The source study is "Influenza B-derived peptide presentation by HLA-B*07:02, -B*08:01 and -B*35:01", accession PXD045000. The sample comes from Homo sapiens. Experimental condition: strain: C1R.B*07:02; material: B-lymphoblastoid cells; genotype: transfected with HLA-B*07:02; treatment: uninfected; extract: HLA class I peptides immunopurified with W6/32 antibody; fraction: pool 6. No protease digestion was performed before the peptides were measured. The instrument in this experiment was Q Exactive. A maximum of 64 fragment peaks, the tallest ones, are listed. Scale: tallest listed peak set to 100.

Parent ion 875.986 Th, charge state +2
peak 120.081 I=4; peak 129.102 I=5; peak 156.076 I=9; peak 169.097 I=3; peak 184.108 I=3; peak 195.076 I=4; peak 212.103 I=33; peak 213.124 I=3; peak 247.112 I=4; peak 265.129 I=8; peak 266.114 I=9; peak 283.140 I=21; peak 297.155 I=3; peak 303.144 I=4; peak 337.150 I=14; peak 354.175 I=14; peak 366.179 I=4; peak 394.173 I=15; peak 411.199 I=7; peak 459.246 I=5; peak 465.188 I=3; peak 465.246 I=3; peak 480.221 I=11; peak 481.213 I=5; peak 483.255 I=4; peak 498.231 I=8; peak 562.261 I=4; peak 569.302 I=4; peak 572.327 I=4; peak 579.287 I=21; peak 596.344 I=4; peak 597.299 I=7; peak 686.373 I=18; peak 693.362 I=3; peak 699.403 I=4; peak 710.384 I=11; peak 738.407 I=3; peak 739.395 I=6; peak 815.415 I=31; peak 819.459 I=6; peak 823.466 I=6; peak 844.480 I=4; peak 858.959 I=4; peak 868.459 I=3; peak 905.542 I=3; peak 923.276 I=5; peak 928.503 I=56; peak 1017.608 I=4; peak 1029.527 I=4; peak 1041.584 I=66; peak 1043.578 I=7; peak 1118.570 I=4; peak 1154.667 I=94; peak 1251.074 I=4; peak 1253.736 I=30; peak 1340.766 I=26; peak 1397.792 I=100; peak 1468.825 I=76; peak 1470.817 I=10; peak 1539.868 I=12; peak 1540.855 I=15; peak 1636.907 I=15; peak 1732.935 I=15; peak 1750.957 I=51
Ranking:
1) NPAAGSVILLENLRFH (prob. 0.99)
Modified residues: none
Molecular formula: C79H127N23O22
Intensity explained: 86%
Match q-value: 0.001
Protein: Phosphoglycerate kinase 1 (PGK1, P00558)
Taxon: Homo sapiens
Order not shown by the fragments: none
Matched peaks: 156.08 y1; 303.14 y2; 459.25 y3; 572.33 y4; 686.37 y5; 815.42 y6; 928.50 y7; 1041.58 y8; 1154.67 y9; 1253.74 y10; 1340.77 y11; 1397.79 y12; 699.40 y12 2+; 1468.83 y13; 1539.87 y14; 1636.91 y15; 212.10 b2; 283.14 b3; 354.18 b4; 411.20 b5; 498.23 b6; 597.30 b7; 710.38 b8; 823.47 b9; 195.08 b2-NH3; 265.13 b3-H2O; 266.11 b3-NH3; 337.15 b4-NH3; 394.17 b5-NH3; 480.22 b6-H2O; 579.29 b7-H2O; 693.36 b8-NH3; 184.11 a2; 569.30 a7; 1750.96 precursor; 169.10 internal-PA; 297.16 internal-PAAG; 483.26 internal-PAAGSV; 120.08 imm(F)